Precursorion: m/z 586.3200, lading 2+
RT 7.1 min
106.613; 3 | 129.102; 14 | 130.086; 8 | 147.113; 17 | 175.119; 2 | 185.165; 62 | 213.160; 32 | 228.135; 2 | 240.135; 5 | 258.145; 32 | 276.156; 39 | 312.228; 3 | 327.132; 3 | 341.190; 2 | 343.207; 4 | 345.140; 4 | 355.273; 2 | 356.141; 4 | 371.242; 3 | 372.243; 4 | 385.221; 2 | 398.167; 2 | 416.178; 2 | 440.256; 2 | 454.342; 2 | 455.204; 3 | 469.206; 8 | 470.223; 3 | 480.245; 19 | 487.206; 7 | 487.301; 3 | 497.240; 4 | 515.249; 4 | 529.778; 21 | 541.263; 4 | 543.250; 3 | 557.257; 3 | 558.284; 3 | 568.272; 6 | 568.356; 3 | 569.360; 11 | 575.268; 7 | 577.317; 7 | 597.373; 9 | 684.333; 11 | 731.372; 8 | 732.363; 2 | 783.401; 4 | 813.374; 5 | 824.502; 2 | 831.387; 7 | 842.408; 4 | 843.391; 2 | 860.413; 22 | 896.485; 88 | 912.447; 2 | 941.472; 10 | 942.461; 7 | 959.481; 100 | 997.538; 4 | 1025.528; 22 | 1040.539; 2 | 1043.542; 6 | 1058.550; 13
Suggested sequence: LVVERPSDEK, very high
Formula: C50H86N14O18 | Theoretical neutral mass: 1170.6245 Da | Precursor mass error: +0.8 ppm | Intensity explained: 79% | Cleavages seen: 7 of 9 | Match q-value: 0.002
What each peak is: 129.102 y(1)-H2O | 130.086 y(1)-NH3 | 147.113 y(1) | 185.165 a(2) | 213.160 b(2) | 258.145 y(2)-H2O | 276.156 y(2) | 312.228 b(3) | 385.221 internal-VER | 480.245 y(8) 2+ | 529.778 y(9) 2+ | 557.257 y(5)-H2O | 575.268 y(5) | 577.317 precursor-H2O 2+ | 597.373 b(5) | 731.372 y(6) | 842.408 y(7)-H2O | 843.391 y(7)-NH3 | 860.413 y(7) | 896.485 b(8) | 941.472 y(8)-H2O | 942.461 y(8)-NH3 | 959.481 y(8) | 997.538 a(9) | 1025.528 b(9) | 1040.539 y(9)-H2O | 1058.550 y(9)

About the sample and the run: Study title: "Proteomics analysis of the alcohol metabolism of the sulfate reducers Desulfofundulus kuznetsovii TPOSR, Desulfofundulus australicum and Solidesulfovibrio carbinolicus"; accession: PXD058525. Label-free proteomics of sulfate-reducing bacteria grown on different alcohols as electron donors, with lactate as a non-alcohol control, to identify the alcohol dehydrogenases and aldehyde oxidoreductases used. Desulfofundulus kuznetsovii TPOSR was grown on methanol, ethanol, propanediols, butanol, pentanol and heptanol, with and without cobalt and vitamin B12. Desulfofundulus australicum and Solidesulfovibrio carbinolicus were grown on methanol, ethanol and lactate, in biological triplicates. Sample conditions: organism: Desulfofundulus kuznetsovii; strain: TPOSR; material: cells; genotype: wild type; treatment: electron donor: lactate (control); dose: 20 mM; time: mid-exponential phase; setting: 55 °C. Cleavage enzyme: trypsin. Note that the data were acquired on Orbitrap Exploris 480 with HCD fragmentation.